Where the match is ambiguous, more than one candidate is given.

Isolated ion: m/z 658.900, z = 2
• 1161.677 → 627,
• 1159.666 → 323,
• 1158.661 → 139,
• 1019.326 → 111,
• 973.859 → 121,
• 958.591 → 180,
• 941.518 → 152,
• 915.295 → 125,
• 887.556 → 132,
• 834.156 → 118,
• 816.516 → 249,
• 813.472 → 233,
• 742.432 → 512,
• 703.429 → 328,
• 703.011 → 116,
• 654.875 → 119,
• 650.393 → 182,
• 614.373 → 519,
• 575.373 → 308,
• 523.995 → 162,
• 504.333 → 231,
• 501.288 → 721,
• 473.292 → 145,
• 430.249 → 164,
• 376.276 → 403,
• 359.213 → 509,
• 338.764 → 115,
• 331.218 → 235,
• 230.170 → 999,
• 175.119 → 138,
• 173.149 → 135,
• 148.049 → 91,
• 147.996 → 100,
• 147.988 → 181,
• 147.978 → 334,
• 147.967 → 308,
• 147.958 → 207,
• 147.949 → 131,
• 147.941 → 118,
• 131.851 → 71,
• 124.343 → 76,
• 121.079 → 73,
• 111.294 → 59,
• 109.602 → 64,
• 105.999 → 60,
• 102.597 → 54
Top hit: (tmt)-EAALQAQK(tmt)
Probability correct: 0.99
Elemental formula: C52[13C]8H103N13[15N]2O17
Calculated mass: 1315.7865 Da
Matched intensity: 59%
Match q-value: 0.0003
Precursor neutral mass: 1315.785 Da
Residues the ladder does not order: none
Assigned peaks: y1 at 376.276, y2 at 504.333, y3 at 575.373, y4 at 703.429, y5 at 816.516, y6 at 887.556, y7 at 958.591, b1 at 359.213, b2 at 430.249, b3 at 501.288, b4 at 614.373, b5 at 742.432, b6 at 813.472, b7 at 941.518, a1 at 331.218, a3 at 473.292, precursor-NH3(2+) at 650.393, tag ion at 230.170

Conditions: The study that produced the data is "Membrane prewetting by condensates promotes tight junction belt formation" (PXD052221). The sample was taken from Canis lupus familiaris. Proteolysis: trypsin. Measured on Orbitrap Fusion Lumos.